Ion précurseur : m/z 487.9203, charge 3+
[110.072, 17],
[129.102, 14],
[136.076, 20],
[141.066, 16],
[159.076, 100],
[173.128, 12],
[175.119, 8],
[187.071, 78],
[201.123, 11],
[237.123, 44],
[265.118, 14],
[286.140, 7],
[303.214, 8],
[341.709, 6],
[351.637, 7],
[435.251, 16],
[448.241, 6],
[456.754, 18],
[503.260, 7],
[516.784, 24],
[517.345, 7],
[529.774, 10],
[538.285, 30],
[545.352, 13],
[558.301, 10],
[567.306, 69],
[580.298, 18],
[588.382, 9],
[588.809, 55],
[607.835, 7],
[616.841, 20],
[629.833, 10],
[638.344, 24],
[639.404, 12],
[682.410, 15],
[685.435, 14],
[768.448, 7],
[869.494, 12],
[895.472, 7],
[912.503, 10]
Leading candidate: DAVTYTEHAK(carb)RK, probability 0.85
Molecular formula: C62H100N20O21
Theoretical neutral mass: 1460.7372 Da
Error: +1.3 ppm
Explained intensity: 69%
Bond coverage: 7 of 11
Source protein: Histone H4 (H4C1, P62805)
Residues: 69-80
Taxon: Homo sapiens
Observed mass: 1460.739 Da
Order not shown by the fragments: D1-A2, T6-E7, A9-K10, R11-K12
Marked peaks:
[110.072, 17] imm(H),
[129.102, 14] y1-H2O,
[136.076, 20] imm(Y),
[141.066, 16] ?,
[159.076, 100] a2,
[173.128, 12] internal VT-CO,
[175.119, 8] ?,
[187.071, 78] b2,
[201.123, 11] internal VT,
[237.123, 44] internal TY-CO,
[265.118, 14] internal TY,
[286.140, 7] b3,
[303.214, 8] y2,
[341.709, 6] y5 2+,
[351.637, 7] ?,
[435.251, 16] ?,
[448.241, 6] y7-NH3 2+,
[456.754, 18] y7 2+,
[503.260, 7] ?,
[516.784, 24] ?,
[517.345, 7] ?,
[529.774, 10] y8-NH3 2+,
[538.285, 30] y8 2+,
[545.352, 13] y4,
[558.301, 10] ?,
[567.306, 69] ?,
[580.298, 18] y9-NH3 2+,
[588.382, 9] ?,
[588.809, 55] y9 2+,
[607.835, 7] ?,
[616.841, 20] ?,
[629.833, 10] y10-NH3 2+,
[638.344, 24] y10 2+,
[639.404, 12] ?,
[682.410, 15] y5,
[685.435, 14] ?,
[768.448, 7] ?,
[869.494, 12] ?,
[895.472, 7] y7-NH3,
[912.503, 10] y7

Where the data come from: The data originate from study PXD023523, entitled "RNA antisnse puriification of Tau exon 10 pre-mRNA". Sampled organism(s): Homo sapiens. Experimental condition: strain: SH-SY5Y; material: cells; genotype: stably expressing Tau minigene; treatment: GAPDH mRNA probe pull-down (control); extract: RNA antisense purification after UV crosslinking. The sample was digested using trypsin. The instrument in this experiment was Q Exactive HF; ions were fragmented by HCD.